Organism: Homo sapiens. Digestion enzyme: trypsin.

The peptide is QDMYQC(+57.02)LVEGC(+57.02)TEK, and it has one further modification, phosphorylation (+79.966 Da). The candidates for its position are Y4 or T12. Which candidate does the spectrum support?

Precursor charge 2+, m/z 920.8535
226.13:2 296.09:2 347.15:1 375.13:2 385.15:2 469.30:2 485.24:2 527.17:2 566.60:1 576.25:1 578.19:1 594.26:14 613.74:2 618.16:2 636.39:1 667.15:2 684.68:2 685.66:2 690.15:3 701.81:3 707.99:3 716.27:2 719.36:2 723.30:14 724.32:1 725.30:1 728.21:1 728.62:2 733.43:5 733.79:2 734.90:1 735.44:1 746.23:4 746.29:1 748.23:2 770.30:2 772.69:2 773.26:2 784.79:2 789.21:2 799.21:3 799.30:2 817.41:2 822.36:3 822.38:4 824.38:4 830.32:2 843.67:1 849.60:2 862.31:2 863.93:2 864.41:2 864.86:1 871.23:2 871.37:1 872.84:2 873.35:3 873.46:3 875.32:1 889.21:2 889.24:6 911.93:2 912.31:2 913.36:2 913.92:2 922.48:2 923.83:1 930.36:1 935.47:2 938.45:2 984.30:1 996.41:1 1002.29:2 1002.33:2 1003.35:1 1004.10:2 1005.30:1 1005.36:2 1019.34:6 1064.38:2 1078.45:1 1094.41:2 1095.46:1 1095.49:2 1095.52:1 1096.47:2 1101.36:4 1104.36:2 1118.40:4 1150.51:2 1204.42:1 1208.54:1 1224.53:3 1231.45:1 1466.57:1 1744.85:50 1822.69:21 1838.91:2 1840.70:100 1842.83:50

Agreement with y5 at 594.26, y6 at 723.30 and b7 at 1019.34 is found for Y4 but not for T12. The modified site is Y4, giving QDMY(+79.97)QC(+57.02)LVEGC(+57.02)TEK.

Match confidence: 0.99
Annotation: 594.26: y5 | 723.30: y6 | 822.36: y7 | 1095.49: y9 | 1466.57: y11 | 733.79: y11++ | 799.30: y12++ | 375.13: b3 | 618.16: b4 | 746.23: b5 | 1019.34: b7 | 1118.40: b8 | 576.25: y5-H2O | 1078.45: y9-NH3 | 728.21: b5-H2O | 889.24: b6-NH3 | 1002.29: b7-NH3 | 1101.36: b8-NH3 | 1840.70: precursor